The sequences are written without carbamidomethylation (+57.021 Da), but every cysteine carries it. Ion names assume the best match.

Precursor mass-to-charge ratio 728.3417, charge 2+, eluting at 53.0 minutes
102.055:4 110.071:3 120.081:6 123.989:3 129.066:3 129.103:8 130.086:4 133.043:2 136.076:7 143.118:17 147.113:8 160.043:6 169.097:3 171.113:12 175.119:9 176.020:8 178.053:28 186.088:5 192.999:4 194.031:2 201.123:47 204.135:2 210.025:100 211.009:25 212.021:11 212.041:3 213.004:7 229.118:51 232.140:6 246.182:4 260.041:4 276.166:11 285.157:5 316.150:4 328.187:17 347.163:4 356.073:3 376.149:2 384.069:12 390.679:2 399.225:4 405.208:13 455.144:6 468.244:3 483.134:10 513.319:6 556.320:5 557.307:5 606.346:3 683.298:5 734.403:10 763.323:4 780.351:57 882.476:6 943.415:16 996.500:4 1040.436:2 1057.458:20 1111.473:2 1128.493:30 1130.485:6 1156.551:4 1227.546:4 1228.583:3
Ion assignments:
  780.351 y6
  229.118 b2
  201.123 a2
  1128.493 y9
  1057.458 y8
  328.187 b3
  143.118 internal VA-CO
  943.415 y7
  405.208 y3
  171.113 internal VA
  276.166 y2
  175.119 y1
  136.076 imm(Y)
  186.088 internal AN
  285.157 internal VAN
  683.298 y5
  763.323 y6-NH3
  399.225 b4
  102.055 imm(E)
  1111.473 y9-NH3
  1040.436 y8-NH3
  390.679 y6++
  376.149 internal PYD
Hits:
1. DLVANYPYDETR, probability 99%
Elemental formula: C64H94N16O23
Calculated monoisotopic mass: 1454.6678 Da
Intensity explained: 49%
Bond coverage: 9 of 11
From protein: Carboxypeptidase E (CPE, P16870)
Species: Homo sapiens
Residues whose order the peaks leave open: D1-L2, Y8-D9

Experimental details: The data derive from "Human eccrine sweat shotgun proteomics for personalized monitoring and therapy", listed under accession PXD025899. The analysed material came from Homo sapiens. The sample: run type: pooled QC. The peptides result from digestion with trypsin. The instrument was Q Exactive Plus, and the fragmentation method was HCD.